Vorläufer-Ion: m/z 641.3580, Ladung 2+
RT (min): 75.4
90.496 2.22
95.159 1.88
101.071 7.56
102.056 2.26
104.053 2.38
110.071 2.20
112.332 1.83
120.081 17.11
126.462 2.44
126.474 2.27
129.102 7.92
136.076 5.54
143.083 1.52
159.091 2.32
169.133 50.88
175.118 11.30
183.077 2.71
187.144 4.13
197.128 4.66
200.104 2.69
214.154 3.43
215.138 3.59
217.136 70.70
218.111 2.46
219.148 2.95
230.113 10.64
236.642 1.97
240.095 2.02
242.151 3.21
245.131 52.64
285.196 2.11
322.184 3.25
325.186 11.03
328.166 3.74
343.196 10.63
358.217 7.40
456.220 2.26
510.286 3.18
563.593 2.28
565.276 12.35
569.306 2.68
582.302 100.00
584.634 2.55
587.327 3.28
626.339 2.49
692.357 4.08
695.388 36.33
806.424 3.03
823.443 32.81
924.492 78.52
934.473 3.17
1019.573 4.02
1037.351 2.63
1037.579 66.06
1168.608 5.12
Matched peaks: y1 +R (175.118), y2 +F (322.184), y4 +PY (582.302), y5 +I (695.388), y6 +Q (823.443), y7 +T (924.492), y8 +L (1037.579), y9 +M (1168.608), b2 +LM (245.131), b3 +L (358.217), b5 +TQ (587.327), y4-NH3 (565.276), y6-NH3 (806.424), y8-H2O (1019.573), y8-H2O++ (510.286), b5-H2O (569.306), a2 (217.136), int LT-CO (187.144), int LT-H2O (197.128), int QI-CO (214.154), int LT (215.138), int TQ (230.113), int QI (242.151), int LTQ-H2O (325.186), int LTQ (343.196), imm. Q (101.071), imm. M (104.053), imm. F (120.081), imm. Y (136.076)
Putative peptide: LMLTQIPYFR
Conf.: very strong, 99%
Mods: none | Chemical formula: C61H96N14O14S | Calculated mass: 1280.6951 Da | Precursor error: +4.9 ppm | Share of listed intensity explained: 83% | Bonds covered: 8 of 9 | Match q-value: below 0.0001 | Protein's organism: Sordaria macrospora | Precursor neutral mass: 1280.701 Da

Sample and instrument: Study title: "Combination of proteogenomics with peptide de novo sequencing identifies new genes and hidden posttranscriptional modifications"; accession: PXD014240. Derived from Sordaria macrospora. Sample conditions: strain: R19027 (wild type); genotype: wild type; genome: PRJNA391581; material: mycelium; time: 7 days; medium: BMM liquid medium; method: trypsin digestion, pH 8. Enzyme: trypsin.